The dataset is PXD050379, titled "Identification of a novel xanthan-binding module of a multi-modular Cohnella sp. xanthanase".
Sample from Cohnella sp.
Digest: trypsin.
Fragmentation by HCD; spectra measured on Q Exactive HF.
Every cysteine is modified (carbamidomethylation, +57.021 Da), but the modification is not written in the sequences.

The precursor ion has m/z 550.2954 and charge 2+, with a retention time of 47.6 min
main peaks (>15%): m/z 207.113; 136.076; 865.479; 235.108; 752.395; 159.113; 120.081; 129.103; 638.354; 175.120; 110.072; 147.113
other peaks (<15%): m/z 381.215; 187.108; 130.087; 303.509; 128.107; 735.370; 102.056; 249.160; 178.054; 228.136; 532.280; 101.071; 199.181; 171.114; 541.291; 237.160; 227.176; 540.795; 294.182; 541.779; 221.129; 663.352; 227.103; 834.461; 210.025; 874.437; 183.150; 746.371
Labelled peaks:
120.081,imm. F
129.103,y1-H2O
130.087,y1-NH3
136.076,imm. Y
147.113,y1
171.114,internal GL
207.113,a2
228.136,internal LN
235.108,b2
294.182,y2
381.215,y3
541.291,precursor-H2O²⁺
541.779,precursor-NH3²⁺
638.354,y6
735.370,y7-NH3
752.395,y7
865.479,y8
Interpretation: AYLNSGLSFK [0.99]
Formula: C51H78N12O15
Theoretical neutral mass: 1098.5710 Da
Error: +4.8 ppm
Backbone bonds with an ion: 6 of 9
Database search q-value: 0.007
Protein: Copper amine oxidase-like N-terminal domain-containing protein (KB449_28645, A0ABT6TRI6)
Location: 36-45
Precursor neutral mass: 1098.576 Da
Residues the ladder does not order: A1-Y2, S5-L7